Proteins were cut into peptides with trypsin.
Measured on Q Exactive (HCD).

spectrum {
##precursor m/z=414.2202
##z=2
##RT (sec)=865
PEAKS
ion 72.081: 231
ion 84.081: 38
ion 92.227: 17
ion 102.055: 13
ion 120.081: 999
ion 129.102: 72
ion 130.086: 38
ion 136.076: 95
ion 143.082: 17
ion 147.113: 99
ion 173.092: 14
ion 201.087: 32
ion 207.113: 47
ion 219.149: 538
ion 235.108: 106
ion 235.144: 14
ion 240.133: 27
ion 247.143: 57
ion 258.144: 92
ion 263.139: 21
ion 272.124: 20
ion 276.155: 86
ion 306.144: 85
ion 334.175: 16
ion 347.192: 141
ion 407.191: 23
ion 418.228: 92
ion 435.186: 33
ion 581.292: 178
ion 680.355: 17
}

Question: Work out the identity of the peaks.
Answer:
m/z 147.113: y1 +K
m/z 276.155: y2 +E
m/z 347.192: y3 +A
m/z 418.228: y4 +A
m/z 581.292: y5 +Y
m/z 680.355: y6 +V
m/z 247.143: b2 +FV
m/z 129.102: y1-H2O
m/z 130.086: y1-NH3
m/z 258.144: y2-H2O
m/z 219.149: a2
m/z 143.082: AA internal
m/z 173.092: AE-CO internal
m/z 201.087: AE internal
m/z 207.113: YA-CO internal
m/z 235.108: YA internal
m/z 235.144: VY-CO internal
m/z 263.139: VY internal
m/z 272.124: AAE internal
m/z 306.144: YAA internal
m/z 334.175: VYA internal
m/z 435.186: YAAE internal
m/z 72.081: V immonium
m/z 84.081: K-NH3 immonium
m/z 102.055: E immonium
m/z 120.081: F immonium
m/z 136.076: Y immonium

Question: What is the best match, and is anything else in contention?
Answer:
1. FVYAAEK	confident, 99%

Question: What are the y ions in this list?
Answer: y1, y2, y3, y4, y5 and y6.

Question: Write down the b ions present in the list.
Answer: b2.

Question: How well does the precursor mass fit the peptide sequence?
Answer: By calculation the m/z is 414.2185, which means an error of +4.0 ppm.

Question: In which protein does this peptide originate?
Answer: Larval serum protein 1 gamma chain (Lsp1gamma, P11997), residues 172 to 178.